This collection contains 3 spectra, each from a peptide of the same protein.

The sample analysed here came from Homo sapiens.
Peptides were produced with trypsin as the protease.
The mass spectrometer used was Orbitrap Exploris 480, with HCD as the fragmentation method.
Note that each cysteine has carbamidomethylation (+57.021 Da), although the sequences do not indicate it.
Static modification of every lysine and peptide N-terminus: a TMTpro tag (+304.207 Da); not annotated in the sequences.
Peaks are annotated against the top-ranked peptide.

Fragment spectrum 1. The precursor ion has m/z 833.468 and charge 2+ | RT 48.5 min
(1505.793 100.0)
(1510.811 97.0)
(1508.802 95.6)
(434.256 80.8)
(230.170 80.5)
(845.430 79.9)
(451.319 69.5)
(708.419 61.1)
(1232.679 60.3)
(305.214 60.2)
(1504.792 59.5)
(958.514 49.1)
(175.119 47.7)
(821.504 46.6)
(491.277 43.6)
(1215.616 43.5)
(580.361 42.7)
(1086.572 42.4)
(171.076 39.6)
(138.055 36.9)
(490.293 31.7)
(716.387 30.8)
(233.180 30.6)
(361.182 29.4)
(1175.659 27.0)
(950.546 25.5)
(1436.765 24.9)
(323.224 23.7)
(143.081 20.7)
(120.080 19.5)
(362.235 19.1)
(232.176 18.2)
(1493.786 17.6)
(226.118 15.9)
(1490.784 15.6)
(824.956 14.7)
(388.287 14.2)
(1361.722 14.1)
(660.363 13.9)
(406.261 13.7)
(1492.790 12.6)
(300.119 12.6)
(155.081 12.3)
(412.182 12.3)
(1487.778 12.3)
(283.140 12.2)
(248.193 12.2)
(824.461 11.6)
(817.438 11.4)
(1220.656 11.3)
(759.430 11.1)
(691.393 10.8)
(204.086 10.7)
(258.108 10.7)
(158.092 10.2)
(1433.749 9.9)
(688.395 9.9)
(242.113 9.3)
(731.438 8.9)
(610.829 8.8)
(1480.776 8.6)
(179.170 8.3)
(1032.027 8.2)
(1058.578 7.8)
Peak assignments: {"y1 +K": 451.319, "y2 +E": 580.361, "y3 +Q": 708.419, "y4 +L": 821.504, "y5 +E": 950.546, "y7 +PQ": 1175.659, "y8 +G": 1232.679, "b1 +E": 434.256, "b2 +G": 491.277, "b4 +PQ": 716.387, "b5 +E": 845.430, "b6 +L": 958.514, "b7 +Q": 1086.572, "b8 +E": 1215.616, "y3-NH3": 691.393, "a1": 406.261, "a4": 688.395, "a5": 817.438, "a7": 1058.578, "precursor-H2O++": 824.461, "precursor-NH3++": 824.956, "int(GPQ)": 283.140, "int(GPQE)": 412.182, "tag ion": 305.214}
ID: EGPQELQEK
Chance of being right: 99%
Lower-ranked matches: none

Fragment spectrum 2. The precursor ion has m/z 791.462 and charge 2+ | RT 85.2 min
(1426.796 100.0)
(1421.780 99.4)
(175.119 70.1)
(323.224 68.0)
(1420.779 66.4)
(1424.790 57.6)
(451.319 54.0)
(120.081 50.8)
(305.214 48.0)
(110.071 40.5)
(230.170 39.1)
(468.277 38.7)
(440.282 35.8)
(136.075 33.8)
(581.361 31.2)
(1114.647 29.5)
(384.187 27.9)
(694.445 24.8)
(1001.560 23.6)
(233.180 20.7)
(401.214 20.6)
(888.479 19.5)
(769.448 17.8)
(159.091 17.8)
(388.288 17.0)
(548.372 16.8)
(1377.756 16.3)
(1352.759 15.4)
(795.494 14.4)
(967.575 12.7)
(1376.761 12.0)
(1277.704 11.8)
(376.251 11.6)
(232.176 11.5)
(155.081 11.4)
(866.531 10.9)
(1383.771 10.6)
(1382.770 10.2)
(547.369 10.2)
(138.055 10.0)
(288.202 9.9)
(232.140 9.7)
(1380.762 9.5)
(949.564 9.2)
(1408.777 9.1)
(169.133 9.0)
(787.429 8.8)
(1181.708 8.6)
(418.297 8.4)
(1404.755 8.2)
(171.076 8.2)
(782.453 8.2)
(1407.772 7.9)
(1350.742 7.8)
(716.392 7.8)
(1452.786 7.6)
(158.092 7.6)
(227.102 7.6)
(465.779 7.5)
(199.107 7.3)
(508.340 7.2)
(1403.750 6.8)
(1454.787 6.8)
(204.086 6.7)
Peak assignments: {"y1 +R": 175.119, "y3 +PE": 401.214, "y6 +TLT": 716.392, "y7 +A": 787.429, "y8 +T": 888.479, "y9 +I": 1001.560, "y10 +L": 1114.647, "b1 +Y": 468.277, "b2 +L": 581.361, "b3 +I": 694.445, "b4 +T": 795.494, "b5 +A": 866.531, "b6 +T": 967.575, "b8 +LT": 1181.708, "y1-NH3": 158.092, "y3-NH3": 384.187, "b6-H2O": 949.564, "a1": 440.282, "precursor-H2O++": 782.453, "imm(Y)": 136.075, "tag ion": 305.214}
ID: YLITATLTPER
Chance of being right: 99%
Lower-ranked matches: none

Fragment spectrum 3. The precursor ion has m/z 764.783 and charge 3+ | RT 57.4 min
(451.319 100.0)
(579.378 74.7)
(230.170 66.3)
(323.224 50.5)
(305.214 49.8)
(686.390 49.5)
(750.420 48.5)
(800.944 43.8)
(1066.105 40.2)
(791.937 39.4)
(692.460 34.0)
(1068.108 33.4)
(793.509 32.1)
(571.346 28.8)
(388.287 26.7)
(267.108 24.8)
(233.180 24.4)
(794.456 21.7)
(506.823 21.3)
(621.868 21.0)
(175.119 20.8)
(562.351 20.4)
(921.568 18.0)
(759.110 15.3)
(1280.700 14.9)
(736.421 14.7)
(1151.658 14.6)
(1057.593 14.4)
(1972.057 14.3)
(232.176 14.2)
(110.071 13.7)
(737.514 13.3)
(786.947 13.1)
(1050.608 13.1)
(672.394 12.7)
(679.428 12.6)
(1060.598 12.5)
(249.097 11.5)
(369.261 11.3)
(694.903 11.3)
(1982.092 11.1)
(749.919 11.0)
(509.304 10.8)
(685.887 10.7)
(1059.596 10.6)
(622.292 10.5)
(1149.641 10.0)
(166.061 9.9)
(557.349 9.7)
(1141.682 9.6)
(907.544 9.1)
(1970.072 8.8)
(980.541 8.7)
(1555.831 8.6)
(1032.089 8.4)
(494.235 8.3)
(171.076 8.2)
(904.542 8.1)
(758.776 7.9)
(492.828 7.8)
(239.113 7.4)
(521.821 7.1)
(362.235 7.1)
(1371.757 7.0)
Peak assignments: {"y1 +K": 451.319, "y2 +Q": 579.378, "y3 +I": 692.460, "y4 +T": 793.509, "y5 +Q": 921.568, "y6 +E": 1050.608, "y7 +T": 1151.658, "y8 +E": 1280.700, "y10 +FQ": 1555.831, "b1 +K": 737.514, "b1++": 369.261, "b3++ +FQ": 506.823, "b4 +E": 1141.682, "b4++": 571.346, "b5++ +T": 621.868, "b6++ +E": 686.390, "b7++ +Q": 750.420, "b8++ +T": 800.944, "y2-NH3": 562.351, "y5-NH3": 904.542, "b8-H2O++": 791.937, "precursor-H2O+++": 758.776, "precursor-NH3+++": 759.110, "tag ion": 305.214}
ID: KFQETEQTIQK
Chance of being right: 99%
Lower-ranked matches: none

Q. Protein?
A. EMILIN-2 (EMILIN2, Q9BXX0).

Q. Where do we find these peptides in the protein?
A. EGPQELQEK (174-182), KFQETEQTIQK (593-603), YLITATLTPER (952-962).

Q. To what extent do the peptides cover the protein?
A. In residues: 31 of 1053, or 3%.